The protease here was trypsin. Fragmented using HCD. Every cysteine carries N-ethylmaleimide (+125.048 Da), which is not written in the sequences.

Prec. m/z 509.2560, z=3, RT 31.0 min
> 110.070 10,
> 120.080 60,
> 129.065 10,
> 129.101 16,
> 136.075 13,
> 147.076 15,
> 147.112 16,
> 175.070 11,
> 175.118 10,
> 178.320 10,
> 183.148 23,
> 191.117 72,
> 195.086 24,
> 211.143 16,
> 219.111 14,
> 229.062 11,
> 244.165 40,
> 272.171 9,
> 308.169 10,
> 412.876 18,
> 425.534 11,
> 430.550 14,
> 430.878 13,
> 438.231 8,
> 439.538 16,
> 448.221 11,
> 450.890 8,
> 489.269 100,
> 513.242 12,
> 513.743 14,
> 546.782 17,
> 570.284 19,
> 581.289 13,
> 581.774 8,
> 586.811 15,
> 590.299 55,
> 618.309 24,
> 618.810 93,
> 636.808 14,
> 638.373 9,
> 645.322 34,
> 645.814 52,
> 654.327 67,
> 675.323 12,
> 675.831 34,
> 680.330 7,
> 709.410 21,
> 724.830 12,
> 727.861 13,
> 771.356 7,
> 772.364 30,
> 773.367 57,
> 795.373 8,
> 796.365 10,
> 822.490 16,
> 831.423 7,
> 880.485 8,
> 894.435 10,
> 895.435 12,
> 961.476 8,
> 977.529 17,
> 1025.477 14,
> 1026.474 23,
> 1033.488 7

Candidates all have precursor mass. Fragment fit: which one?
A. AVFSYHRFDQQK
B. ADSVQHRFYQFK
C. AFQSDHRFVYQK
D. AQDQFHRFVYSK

Option C: AFQSDHRFVYQK. A count of matched b and y ions gives 2 for A, 2 for B, 9 for C and 2 for D.

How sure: 99%
Peaks accounted for: {"110.07": "imm. H", "120.08": "imm. F", "129.10": "y1-H2O", "136.08": "imm. Y", "147.11": "y1", "191.12": "a2", "219.11": "b2", "438.23": "y3", "489.27": "y7^2+", "546.78": "y8^2+", "581.29": "y9-H2O^2+", "590.30": "y9^2+", "645.32": "y10-H2O^2+", "645.81": "y10-NH3^2+", "654.33": "y10^2+", "727.86": "y11^2+", "977.53": "y7"}